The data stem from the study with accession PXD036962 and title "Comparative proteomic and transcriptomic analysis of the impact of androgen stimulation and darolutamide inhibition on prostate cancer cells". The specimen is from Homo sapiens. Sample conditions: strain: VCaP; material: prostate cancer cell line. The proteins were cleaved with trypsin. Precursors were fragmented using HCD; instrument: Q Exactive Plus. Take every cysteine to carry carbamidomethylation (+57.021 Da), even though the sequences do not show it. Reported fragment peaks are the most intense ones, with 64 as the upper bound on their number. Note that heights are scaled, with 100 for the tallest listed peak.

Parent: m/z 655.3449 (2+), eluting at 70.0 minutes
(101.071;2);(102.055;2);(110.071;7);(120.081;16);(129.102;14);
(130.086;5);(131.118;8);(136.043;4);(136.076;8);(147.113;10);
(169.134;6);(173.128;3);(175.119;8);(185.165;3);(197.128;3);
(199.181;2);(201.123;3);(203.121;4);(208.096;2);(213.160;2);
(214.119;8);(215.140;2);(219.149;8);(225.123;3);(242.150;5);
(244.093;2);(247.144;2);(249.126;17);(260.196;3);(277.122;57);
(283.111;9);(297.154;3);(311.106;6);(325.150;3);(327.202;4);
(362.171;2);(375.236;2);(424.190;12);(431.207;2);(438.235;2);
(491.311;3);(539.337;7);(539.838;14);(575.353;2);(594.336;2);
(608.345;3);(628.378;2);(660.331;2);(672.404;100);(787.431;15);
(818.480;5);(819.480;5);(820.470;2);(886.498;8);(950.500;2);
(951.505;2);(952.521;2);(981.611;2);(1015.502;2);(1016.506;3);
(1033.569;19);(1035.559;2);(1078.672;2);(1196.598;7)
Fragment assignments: 175.119 y1 +R, 375.236 y3 +TV, 575.353 y5 +SL, 672.404 y6 +P, 787.431 y7 +D, 886.498 y8 +V, 1033.569 y9 +F, 1196.598 y10 +M(diox), 277.122 b2 +IM(diox), 424.190 b3 +F, 249.126 a2, 173.128 int(SL-CO), 197.128 int(LT-H2O), 201.123 int(SL), 215.140 int(LT), 219.149 int(FV-CO), 247.144 int(FV), 283.111 int(M(diox)F-CO), 311.106 int(M(diox)F), 362.171 int(FVD), 120.081 F immonium
Plausible peptides: {"IM(diox)FVDPSLTVR": "90%"}
Mods: dioxidation on M2; Formula: C58H96N14O18S; Precursor mass error: +0.4 ppm; Backbone bonds with an ion: 8 of 10; Measured neutral mass: 1308.675 Da; Order taken from the database: S7-L8, T9-V10